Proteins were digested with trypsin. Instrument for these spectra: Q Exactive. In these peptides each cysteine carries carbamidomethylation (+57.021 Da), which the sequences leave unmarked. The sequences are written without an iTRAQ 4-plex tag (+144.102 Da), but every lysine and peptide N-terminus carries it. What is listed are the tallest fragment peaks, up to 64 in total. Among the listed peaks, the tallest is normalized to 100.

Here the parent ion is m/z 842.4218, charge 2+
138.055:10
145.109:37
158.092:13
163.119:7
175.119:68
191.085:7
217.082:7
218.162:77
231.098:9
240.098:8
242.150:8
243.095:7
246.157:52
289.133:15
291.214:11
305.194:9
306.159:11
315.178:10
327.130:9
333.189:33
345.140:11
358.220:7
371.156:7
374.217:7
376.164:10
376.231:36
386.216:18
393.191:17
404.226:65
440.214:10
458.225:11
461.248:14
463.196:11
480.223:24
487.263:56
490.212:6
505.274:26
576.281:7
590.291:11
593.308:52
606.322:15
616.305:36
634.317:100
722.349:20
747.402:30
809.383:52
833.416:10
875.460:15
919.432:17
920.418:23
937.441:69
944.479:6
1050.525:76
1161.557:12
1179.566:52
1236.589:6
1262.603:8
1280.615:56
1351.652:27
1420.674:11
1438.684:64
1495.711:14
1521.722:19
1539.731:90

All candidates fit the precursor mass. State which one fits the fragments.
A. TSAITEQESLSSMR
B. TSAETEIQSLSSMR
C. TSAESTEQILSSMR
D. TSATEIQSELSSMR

Candidate D.

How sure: almost certain, 99%
Interpreted peaks: 145.109 [whole tag] | 158.092 [y1-NH3] | 175.119 [y1] | 217.082 [SE internal] | 218.162 [a1] | 231.098 [TE internal] | 242.150 [IQ internal] | 246.157 [b1] | 289.133 [y2-NH3] | 305.194 [a2] | 306.159 [y2] | 315.178 [b2-H2O] | 327.130 [QSE-H2O internal] | 333.189 [b2] | 345.140 [QSE internal] | 376.164 [y3-NH3] | 376.231 [a3] | 386.216 [b3-H2O] | 393.191 [y3] | 404.226 [b3] | 458.225 [EIQS internal] | 463.196 [y4-NH3] | 480.223 [y4] | 487.263 [b4-H2O] | 505.274 [b4] | 576.281 [y5-NH3] | 590.291 [y10++] | 593.308 [y5] | 606.322 [a5] | 616.305 [b5-H2O] | 634.317 [b5] | 722.349 [y6] | 747.402 [b6] | 809.383 [y7] | 833.416 [prec-H2O++] | 875.460 [b7] | 919.432 [y8-H2O] | 920.418 [y8-NH3] | 937.441 [y8] | 944.479 [b8-H2O] | 1050.525 [y9] | 1161.557 [y10-H2O] | 1179.566 [y10] | 1262.603 [y11-H2O] | 1280.615 [y11] | 1351.652 [y12] | 1420.674 [y13-H2O] | 1438.684 [y13]